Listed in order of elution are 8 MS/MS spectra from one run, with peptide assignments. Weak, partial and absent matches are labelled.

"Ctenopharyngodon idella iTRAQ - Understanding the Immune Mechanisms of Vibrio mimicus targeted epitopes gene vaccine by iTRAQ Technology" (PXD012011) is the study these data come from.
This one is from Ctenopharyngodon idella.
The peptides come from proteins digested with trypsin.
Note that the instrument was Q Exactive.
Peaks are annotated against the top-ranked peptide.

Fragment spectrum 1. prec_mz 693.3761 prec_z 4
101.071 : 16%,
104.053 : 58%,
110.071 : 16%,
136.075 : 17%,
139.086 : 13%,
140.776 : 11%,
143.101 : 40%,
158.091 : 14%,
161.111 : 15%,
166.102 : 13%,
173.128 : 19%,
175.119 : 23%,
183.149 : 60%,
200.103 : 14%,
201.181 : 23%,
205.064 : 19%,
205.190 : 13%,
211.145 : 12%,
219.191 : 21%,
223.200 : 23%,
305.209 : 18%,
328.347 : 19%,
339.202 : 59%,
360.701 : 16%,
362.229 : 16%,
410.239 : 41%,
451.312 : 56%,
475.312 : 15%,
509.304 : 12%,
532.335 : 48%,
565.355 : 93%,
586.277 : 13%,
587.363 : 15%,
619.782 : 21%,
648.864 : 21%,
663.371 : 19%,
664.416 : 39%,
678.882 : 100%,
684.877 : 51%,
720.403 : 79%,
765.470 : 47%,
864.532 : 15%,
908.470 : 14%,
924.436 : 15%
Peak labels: 451.312 -> y1+ +K[iTRAQ8plex]; 565.355 -> y2+ +N; 664.416 -> y3+ +V; 765.470 -> y4+ +T; 864.532 -> y5+ +V; 362.229 -> b1+ +[iTRAQ8plex]-G; 475.312 -> b2+ +L; 532.335 -> b3+ +G; 663.371 -> b4+ +M; 924.436 -> b7+ +GM[Oxidation]G; 509.304 -> internal PIQAV; 101.071 -> imm Q; 104.053 -> imm M; 305.209 -> cleaved tag
Sequence: [iTRAQ8plex]-GLGMGM[Oxidation]GMGSGAVAPIQAVTVNK[iTRAQ8plex] [70%]; else [iTRAQ8plex]-GLGMGMGM[Oxidation]GSGAVAPIQAVTVNK[iTRAQ8plex] [10%]; else [iTRAQ8plex]-GLGMGMGMGSGAVAP[Oxidation]IQAVTVNK[iTRAQ8plex] [5%]
Species: Ctenopharyngodon idella
Neutral mass: 2769.475 Da

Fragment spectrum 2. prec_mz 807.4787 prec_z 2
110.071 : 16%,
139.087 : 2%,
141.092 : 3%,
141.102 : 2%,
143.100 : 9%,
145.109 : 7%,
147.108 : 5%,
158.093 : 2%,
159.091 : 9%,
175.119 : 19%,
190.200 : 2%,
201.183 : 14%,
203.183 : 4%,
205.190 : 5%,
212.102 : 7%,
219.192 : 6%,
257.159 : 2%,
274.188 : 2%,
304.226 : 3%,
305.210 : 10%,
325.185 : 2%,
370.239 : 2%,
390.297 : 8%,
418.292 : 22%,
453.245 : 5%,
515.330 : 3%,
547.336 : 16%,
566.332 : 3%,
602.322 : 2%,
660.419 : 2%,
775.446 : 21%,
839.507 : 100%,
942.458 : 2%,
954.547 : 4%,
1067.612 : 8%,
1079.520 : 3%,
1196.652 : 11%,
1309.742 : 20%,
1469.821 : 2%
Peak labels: 175.119 -> y1+ +R; 274.188 -> y2+ +V; 515.330 -> y4+ +QI; 839.507 -> y7+ +PNI; 954.547 -> y8+ +D; 1067.612 -> y9+ +I; 1196.652 -> y10+ +E; 418.292 -> b1+ +[iTRAQ8plex]-L; 547.336 -> b2+ +E; 660.419 -> b3+ +I; 775.446 -> b4+ +D; 158.093 -> y1-NH3+; 257.159 -> y2-NH3+; 370.239 -> y3-NH3+; 390.297 -> a1+; 212.102 -> internal PN; 325.185 -> internal PNI; 453.245 -> internal PNIQ; 305.210 -> cleaved tag
Sequence: [iTRAQ8plex]-LEIDPNIQIVR [99%]
Modifications: an iTRAQ 8-plex tag on the N-terminus
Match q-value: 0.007
Species: Ctenopharyngodon idella
Neutral mass: 1612.943 Da
Order not shown by the fragments: P5-I7, Q8-I9

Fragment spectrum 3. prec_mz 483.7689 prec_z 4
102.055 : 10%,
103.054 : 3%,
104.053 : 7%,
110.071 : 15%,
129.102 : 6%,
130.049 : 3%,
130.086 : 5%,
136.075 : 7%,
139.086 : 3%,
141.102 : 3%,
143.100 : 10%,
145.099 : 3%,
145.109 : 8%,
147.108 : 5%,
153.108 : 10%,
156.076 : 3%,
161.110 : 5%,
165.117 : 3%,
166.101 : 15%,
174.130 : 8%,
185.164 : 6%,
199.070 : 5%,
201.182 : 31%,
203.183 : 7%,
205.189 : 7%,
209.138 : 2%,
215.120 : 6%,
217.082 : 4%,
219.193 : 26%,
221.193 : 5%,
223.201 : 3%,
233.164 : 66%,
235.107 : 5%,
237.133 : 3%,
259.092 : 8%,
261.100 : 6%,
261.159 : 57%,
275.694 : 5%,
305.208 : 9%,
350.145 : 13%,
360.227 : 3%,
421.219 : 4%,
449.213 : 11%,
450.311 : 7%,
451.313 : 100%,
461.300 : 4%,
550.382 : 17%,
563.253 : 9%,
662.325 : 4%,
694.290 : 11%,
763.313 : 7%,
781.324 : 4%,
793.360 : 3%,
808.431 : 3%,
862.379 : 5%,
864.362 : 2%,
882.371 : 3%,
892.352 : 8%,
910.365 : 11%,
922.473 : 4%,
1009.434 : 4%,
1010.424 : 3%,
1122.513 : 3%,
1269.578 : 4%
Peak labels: 451.313 -> y1+ +K[iTRAQ8plex]; 550.382 -> y2+ +V; 275.694 -> y2++; 261.159 -> b2+ +FL; 360.227 -> b3+ +V; 808.431 -> b7+; 922.473 -> b8+ +N; 1269.578 -> b11+ +MSE; 1122.513 -> b10-H2O+; 233.164 -> a2+; 199.070 -> internal SE-H2O; 209.138 -> internal HV-CO; 217.082 -> internal SE; 237.133 -> internal HV; 350.145 -> internal PDH; 449.213 -> internal VPDH; 563.253 -> internal PDHVN; 694.290 -> internal PDHVNM; 102.055 -> imm E; 104.053 -> imm M; 110.071 -> imm H; 305.208 -> cleaved tag
Sequence: FLVPDHVNMSELVK[iTRAQ8plex] [99%]
Modifications: an iTRAQ 8-plex tag on K14
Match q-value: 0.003
Species: Ctenopharyngodon idella
Neutral mass: 1931.046 Da
Order not shown by the fragments: F1-L2, P4-V7, M9-E11

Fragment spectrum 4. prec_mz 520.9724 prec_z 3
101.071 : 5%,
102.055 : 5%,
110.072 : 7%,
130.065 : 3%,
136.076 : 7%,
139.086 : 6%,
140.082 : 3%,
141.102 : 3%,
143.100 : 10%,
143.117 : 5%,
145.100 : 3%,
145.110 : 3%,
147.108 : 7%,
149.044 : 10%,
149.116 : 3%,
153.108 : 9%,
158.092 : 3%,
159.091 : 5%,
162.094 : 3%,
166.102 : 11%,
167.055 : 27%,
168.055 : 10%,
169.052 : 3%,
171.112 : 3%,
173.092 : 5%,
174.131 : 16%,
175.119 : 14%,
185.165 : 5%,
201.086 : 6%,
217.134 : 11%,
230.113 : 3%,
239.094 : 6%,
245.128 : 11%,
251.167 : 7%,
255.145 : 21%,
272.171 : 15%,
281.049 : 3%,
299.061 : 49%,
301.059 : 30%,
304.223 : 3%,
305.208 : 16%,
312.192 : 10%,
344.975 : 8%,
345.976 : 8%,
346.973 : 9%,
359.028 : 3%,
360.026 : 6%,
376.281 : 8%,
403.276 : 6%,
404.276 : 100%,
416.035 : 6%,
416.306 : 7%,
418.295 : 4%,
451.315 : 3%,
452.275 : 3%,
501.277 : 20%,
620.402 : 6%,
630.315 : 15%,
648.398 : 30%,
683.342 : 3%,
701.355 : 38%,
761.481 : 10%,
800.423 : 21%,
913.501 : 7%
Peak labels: 175.119 -> y1+ +R; 272.171 -> y2+ +P; 501.277 -> y4+ +TQ; 630.315 -> y5+ +E; 701.355 -> y6+ +A; 800.423 -> y7+ +V; 913.501 -> y8+ +L; 404.276 -> b1+ +[iTRAQ8plex]-V; 648.398 -> b3+ +PF; 761.481 -> b4+ +L; 158.092 -> y1-NH3+; 255.145 -> y2-NH3+; 683.342 -> y6-H2O+; 376.281 -> a1+; 620.402 -> a3+; 143.117 -> internal VA-CO; 171.112 -> internal VA; 173.092 -> internal AE-CO; 201.086 -> internal AE; 217.134 -> internal PF-CO; 230.113 -> internal TQ; 245.128 -> internal PF; 101.071 -> imm Q; 102.055 -> imm E
Sequence: [iTRAQ8plex]-VPFLVAETQPR [99%]
Modifications: an iTRAQ 8-plex tag on the N-terminus
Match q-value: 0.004
Species: Ctenopharyngodon idella
Neutral mass: 1559.895 Da
Order not shown by the fragments: P2-F3, T8-Q9

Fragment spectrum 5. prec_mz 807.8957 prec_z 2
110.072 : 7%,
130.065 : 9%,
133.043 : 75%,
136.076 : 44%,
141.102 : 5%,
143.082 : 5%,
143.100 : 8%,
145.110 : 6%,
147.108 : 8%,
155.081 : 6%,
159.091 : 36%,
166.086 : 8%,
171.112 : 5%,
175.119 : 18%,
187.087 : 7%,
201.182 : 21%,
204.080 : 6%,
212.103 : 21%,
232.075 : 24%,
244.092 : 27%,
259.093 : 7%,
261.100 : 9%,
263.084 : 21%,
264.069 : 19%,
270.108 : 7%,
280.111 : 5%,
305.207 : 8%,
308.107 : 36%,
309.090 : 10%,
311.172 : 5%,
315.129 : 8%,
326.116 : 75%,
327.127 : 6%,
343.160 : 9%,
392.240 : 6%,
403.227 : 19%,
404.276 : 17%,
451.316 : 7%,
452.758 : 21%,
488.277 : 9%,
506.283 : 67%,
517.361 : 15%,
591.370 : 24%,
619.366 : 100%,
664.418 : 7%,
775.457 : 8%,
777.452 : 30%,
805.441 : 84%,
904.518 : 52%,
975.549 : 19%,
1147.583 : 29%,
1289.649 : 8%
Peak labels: 166.086 -> y1+ +F; 326.116 -> y2+ +C[Carbamidomethyl]; 392.240 -> b1+ +[iTRAQ8plex]-S; 506.283 -> b2+ +N; 619.366 -> b3+ +I; 805.441 -> b4+ +W; 904.518 -> b5+ +V; 975.549 -> b6+ +A; 1147.583 -> b8+ +GD; 1289.649 -> b10+ +AA; 308.107 -> y2-H2O+; 488.277 -> b2-H2O+; 591.370 -> a3+; 777.452 -> a4+; 143.082 -> internal AA; 171.112 -> internal VA; 204.080 -> internal AC[Carbamidomethyl]-CO; 232.075 -> internal AC[Carbamidomethyl]; 244.092 -> internal AGD; 315.129 -> internal AGDA; 343.160 -> internal VAGD; 133.043 -> imm C(cam); 159.091 -> imm W; 305.207 -> cleaved tag
Sequence: [iTRAQ8plex]-SNIWVAGDAAC[Carbamidomethyl]F [99%]
Modifications: an iTRAQ 8-plex tag on the N-terminus and carbamidomethylation on C11
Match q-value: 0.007
Species: Ctenopharyngodon idella
Neutral mass: 1613.777 Da
Order not shown by the fragments: G7-D8

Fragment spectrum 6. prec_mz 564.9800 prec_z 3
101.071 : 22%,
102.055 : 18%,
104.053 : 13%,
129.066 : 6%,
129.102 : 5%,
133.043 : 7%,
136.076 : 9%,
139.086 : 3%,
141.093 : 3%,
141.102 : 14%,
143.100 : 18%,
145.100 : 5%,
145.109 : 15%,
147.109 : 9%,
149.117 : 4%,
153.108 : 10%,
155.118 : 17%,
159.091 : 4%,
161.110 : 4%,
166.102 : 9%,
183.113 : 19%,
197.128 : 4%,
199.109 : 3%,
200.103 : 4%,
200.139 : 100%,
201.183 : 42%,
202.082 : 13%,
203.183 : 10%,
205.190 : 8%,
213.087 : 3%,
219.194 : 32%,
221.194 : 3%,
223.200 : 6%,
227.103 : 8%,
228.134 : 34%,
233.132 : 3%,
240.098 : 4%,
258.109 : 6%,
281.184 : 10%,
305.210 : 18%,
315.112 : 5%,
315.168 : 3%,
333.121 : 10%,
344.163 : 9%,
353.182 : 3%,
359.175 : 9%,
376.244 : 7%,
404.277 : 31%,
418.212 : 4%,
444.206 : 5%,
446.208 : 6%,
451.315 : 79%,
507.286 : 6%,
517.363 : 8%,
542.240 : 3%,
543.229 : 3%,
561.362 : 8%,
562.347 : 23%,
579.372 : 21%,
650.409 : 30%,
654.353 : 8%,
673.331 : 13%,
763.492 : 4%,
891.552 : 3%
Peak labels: 451.315 -> y1+ +K[iTRAQ8plex]; 579.372 -> y2+ +Q; 650.409 -> y3+ +A; 763.492 -> y4+ +L; 891.552 -> y5+ +Q; 228.134 -> b2+ +NI; 359.175 -> b3+ +M; 446.208 -> b4+ +S; 673.331 -> b6+ +NI; 561.362 -> y2-H2O+; 562.347 -> y2-NH3+; 542.240 -> b5-H2O+; 543.229 -> b5-NH3+; 200.139 -> a2+; 418.212 -> a4+; 200.103 -> internal AQ; 202.082 -> internal SN; 240.098 -> internal EQ-H2O; 258.109 -> internal EQ; 315.112 -> internal MSN-H2O; 333.121 -> internal MSN; 444.206 -> internal SNIE; 101.071 -> imm Q; 102.055 -> imm E; 104.053 -> imm M; 305.210 -> cleaved tag
Sequence: NIMSNIEQLAQK[iTRAQ8plex] [99%]
Modifications: an iTRAQ 8-plex tag on K12
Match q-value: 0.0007
Species: Ctenopharyngodon idella
Neutral mass: 1691.918 Da
Order not shown by the fragments: N1-I2, N5-I6

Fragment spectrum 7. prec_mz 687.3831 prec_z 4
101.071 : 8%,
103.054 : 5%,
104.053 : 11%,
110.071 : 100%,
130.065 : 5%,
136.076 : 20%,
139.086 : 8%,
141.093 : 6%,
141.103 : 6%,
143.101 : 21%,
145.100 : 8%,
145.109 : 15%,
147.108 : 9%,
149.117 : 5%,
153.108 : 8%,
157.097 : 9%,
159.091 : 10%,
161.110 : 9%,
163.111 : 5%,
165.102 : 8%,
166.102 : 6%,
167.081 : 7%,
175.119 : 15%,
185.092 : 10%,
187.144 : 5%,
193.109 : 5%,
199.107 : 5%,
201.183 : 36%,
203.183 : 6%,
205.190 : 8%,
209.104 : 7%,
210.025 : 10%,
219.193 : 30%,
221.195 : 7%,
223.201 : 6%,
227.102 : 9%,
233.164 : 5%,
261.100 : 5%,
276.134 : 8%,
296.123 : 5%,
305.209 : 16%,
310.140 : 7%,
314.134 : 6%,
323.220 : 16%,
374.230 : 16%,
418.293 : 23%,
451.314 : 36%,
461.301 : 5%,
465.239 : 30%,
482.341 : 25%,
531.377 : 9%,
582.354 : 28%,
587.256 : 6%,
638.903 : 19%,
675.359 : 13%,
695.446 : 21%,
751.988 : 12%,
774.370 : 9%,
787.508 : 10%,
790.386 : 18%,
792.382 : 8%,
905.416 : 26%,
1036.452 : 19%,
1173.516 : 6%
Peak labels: 175.119 -> y1+ +R; 675.359 -> y5+; 790.386 -> y6+ +D; 905.416 -> y7+ +N[Deamidated]; 1036.452 -> y8+ +M; 1173.516 -> y9+ +H; 587.256 -> y9++; 418.293 -> b1+ +[iTRAQ8plex]-L; 531.377 -> b2+ +I; 482.341 -> b3++ +K[iTRAQ8plex]; 638.903 -> b6++ +PSE; 695.446 -> b7++ +L; 751.988 -> b8++ +L; 787.508 -> b9++ +A; 296.123 -> internal PSE-H2O; 314.134 -> internal PSE; 104.053 -> imm M; 110.071 -> imm H; 305.209 -> cleaved tag
Sequence: [iTRAQ8plex]-LIK[iTRAQ8plex]PSELLAHMN[Deamidated]DC[Carbamidomethyl]LNIR [99%]
Modifications: an iTRAQ 8-plex tag on the N-terminus, an iTRAQ 8-plex tag on K3, deamidation on N12 and carbamidomethylation on C14
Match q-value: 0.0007
Species: Ctenopharyngodon idella
Neutral mass: 2745.503 Da
Order not shown by the fragments: P4-E6, C14-I17

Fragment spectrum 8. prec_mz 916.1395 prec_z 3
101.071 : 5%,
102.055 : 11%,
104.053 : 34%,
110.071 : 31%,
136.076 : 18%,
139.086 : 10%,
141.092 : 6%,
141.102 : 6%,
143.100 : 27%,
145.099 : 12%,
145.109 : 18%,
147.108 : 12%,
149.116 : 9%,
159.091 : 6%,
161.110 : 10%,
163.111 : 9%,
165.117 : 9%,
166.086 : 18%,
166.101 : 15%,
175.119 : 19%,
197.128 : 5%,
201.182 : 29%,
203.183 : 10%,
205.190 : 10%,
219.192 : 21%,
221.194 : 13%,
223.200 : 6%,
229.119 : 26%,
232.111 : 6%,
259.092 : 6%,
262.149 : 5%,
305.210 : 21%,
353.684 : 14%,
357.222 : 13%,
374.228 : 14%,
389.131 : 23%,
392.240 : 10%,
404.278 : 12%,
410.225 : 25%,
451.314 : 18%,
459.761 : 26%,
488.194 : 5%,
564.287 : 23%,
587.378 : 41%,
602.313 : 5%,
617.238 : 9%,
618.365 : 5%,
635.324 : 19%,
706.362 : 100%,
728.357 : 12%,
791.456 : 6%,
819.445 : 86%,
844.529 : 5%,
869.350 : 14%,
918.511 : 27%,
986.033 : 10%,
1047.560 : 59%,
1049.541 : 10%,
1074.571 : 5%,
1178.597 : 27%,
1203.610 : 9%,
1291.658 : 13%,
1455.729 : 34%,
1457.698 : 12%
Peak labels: 166.086 -> y1+ +F; 869.350 -> y7+; 1455.729 -> y10+ +PGK[iTRAQ8plex]; 728.357 -> y10++; 392.240 -> b1+ +[iTRAQ8plex]-S; 564.287 -> b3+ +GD; 635.324 -> b4+ +A; 706.362 -> b5+ +A; 819.445 -> b6+ +I; 918.511 -> b7+ +V; 1047.560 -> b8+ +E; 1178.597 -> b9+ +M; 1291.658 -> b10+ +I; 791.456 -> a6+; 389.131 -> internal PMC[Carbamidomethyl]; 488.194 -> internal PMC[Carbamidomethyl]V; 587.378 -> internal PGK[iTRAQ8plex]; 617.238 -> internal PMC[Carbamidomethyl]VE; 102.055 -> imm E; 104.053 -> imm M; 305.210 -> cleaved tag
Sequence: [iTRAQ8plex]-SGDAAIVEMIPGK[iTRAQ8plex]PMC[Carbamidomethyl]VESF [99%]
Modifications: an iTRAQ 8-plex tag on the N-terminus, an iTRAQ 8-plex tag on K13 and carbamidomethylation on C16
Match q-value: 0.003
Species: Ctenopharyngodon idella
Neutral mass: 2745.397 Da
Order not shown by the fragments: G2-D3, P11-K13, P14-S19